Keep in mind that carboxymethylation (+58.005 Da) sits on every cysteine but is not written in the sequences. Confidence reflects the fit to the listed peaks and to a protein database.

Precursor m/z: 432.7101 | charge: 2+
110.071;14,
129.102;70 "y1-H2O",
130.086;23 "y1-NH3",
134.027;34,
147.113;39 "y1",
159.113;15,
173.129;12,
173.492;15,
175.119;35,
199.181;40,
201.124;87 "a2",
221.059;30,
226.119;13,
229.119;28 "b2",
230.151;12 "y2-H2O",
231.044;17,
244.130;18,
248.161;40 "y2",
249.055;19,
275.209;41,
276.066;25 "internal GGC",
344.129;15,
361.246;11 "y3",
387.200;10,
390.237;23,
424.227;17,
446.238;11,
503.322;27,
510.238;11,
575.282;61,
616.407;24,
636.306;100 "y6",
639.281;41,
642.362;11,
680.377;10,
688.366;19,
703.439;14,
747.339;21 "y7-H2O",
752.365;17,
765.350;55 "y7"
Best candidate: VEGGCITK
Assignment confidence: 0.95
Modified residues: only the fixed ones
Elemental formula: C35H61N9O14S
Calculated mass: 863.4059 Da
Bond coverage: 5 of 7

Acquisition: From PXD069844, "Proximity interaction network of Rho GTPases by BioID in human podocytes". The specimen is from Homo sapiens. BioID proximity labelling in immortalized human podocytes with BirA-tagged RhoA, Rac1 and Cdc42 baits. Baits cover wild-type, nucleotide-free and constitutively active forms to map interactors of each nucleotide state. Sample details: material: immortalized podocytes, streptavidin pulldown; treatment: BioID bait Rac1; genotype: nucleotide-free mutant. Proteins were digested with trypsin. Mass spectrometer: Orbitrap Fusion.